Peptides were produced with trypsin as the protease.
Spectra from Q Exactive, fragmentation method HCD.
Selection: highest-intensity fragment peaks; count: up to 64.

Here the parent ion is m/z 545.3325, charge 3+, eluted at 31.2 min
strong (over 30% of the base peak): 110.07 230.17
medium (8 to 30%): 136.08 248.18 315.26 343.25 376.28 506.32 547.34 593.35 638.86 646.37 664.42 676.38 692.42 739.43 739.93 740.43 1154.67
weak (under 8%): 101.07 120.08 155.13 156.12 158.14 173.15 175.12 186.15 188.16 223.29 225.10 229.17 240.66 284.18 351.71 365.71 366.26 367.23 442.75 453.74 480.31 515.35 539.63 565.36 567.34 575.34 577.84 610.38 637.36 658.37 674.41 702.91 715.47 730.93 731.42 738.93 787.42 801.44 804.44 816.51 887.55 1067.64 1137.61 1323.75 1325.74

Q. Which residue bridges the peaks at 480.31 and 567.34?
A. The separation is 87.03, consistent with serine (S) at residue mass 87.03.

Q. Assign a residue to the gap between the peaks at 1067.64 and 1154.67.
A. Gap 87.03: serine (S), residue mass 87.03.

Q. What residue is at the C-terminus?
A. Lysine, K.

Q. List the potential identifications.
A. (+229.16)-LHSYATSIRK(+229.16)
Match confidence: 0.99
Not ruled out: nothing close

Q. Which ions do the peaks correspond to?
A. 110.07 imm. H, 136.08 imm. Y, 230.17 cleaved tag, 240.66 b2^2, 284.18 b3^2, 315.26 a1, 343.25 b1, 365.71 b4^2, 376.28 y1, 442.75 b6-H2O^2, 480.31 b2, 515.35 y2-NH3, 567.34 b3, 577.84 y8^2, 637.36 y9-H2O^2, 646.37 y9^2, 715.47 y4-NH3, 801.44 b5, 816.51 y5-NH3, 887.55 y6-NH3, 1067.64 y7, 1154.67 y8

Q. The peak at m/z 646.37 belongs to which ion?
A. The ion at m/z 646.37 is y9^2, corresponding to the last 9 residues (HSYATSIRK), charge 2+.

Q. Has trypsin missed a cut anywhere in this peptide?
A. 1 found, after R9.

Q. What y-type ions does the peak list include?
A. y1, y7, y8 and y9.

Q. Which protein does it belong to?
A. Isocitrate dehydrogenase [NAD] subunit gamma 1, mitochondrial (Idh3g, P70404), residues 341 to 350.